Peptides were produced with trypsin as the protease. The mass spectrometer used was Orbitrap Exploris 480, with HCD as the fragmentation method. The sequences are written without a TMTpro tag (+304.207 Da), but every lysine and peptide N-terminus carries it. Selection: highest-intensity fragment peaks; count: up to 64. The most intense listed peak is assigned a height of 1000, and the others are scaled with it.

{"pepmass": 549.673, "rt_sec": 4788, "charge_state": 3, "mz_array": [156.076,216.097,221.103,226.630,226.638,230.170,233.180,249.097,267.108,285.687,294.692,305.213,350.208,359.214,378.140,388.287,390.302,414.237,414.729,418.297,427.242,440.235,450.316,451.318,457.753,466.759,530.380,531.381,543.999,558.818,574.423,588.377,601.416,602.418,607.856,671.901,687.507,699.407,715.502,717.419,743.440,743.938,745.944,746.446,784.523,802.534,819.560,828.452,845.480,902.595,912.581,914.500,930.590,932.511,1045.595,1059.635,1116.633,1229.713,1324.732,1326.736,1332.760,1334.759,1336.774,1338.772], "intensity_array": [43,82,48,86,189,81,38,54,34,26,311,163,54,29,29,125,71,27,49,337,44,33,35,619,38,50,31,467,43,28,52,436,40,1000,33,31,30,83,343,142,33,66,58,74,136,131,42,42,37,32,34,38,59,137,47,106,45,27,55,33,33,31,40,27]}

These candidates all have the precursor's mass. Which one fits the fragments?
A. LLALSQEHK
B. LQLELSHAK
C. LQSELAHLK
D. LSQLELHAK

A
b and y ions matched in the spectrum: 19 for A, 4 for B, 3 for C and 3 for D.

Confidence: 99%
Ions assigned: 602.418 [b3] | 451.318 [y1] | 531.381 [b2] | 588.377 [y2] | 715.502 [b4] | 418.297 [b1] | 294.692 [y2 2+] | 305.213 [intact tag] | 717.419 [y3] | 932.511 [y5] | 784.523 [b5-H2O] | 802.534 [b5] | 1059.635 [b7] | 699.407 [y3-H2O] | 216.097 [int SQ] | 390.302 [a1] | 930.590 [b6] | 249.097 [int EH-H2O] | 350.208 [y3-H2O 2+] | 574.423 [a3] | 466.759 [y5 2+] | 414.729 [y4-NH3 2+] | 1045.595 [y6] | 1116.633 [y7] | 543.999 [p-NH3 3+] | 828.452 [y4-NH3] | 914.500 [y5-H2O] | 457.753 [y5-H2O 2+] | 845.480 [y4] | 267.108 [int EH] | 912.581 [b6-H2O] | 902.595 [a6] | 687.507 [a4] | 359.214 [y3 2+] | 558.818 [y7 2+] | 1229.713 [y8] | 414.237 [y4-H2O 2+]